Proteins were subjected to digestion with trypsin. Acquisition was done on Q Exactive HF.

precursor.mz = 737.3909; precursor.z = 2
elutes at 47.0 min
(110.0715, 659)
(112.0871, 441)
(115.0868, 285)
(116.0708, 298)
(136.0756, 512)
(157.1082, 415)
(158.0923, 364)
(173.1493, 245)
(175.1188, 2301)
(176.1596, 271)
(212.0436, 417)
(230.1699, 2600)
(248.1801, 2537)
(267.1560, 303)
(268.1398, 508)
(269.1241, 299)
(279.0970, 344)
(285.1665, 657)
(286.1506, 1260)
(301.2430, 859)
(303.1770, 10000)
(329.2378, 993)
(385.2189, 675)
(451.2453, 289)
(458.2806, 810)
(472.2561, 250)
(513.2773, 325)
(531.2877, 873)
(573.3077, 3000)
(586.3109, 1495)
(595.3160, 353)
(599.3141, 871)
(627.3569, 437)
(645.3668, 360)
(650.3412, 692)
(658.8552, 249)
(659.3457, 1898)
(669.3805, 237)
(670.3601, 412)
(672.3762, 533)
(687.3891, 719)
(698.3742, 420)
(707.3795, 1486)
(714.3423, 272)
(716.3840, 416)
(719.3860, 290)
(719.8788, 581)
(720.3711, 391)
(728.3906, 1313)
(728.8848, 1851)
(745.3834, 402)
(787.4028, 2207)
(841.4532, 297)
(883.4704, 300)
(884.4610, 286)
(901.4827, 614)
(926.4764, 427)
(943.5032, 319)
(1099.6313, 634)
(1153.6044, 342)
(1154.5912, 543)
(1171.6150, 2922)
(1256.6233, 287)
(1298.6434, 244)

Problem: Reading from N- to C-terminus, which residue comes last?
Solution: Arginine (R).

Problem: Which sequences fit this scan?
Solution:
* (tmt)-VEDVDRLDQR: 0.99

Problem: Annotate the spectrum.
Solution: y2 at 303.1770 | b3 at 573.3077 | b8 at 1171.6150 | whole tag at 230.1699 | y1 at 175.1188 | b5 at 787.4028 | p-NH3(2+) at 728.8848 | b8(2+) at 586.3109 | p-H2O(2+) at 728.3906 | y2-NH3 at 286.1506 | b1 at 329.2378 | y4 at 531.2877 | a1 at 301.2430 | b2 at 458.2806 | y5 at 687.3891 | b9(2+) at 650.3412 | int DRL at 385.2189 | y2-H2O at 285.1665 | y7 at 901.4827 | b8-NH3 at 1154.5912 | b4 at 672.3762 | immonium R-NH3 at 112.0871 | b6-NH3 at 926.4764 | y1-H2O at 157.1082 | y5-NH3 at 670.3601 | y1-NH3 at 158.0923 | b8-H2O at 1153.6044 | y4-H2O at 513.2773 | b6 at 943.5032 | y7-H2O at 883.4704 | y7(2+) at 451.2453 | y7-NH3 at 884.4610 | b6(2+) at 472.2561 | y5-H2O at 669.3805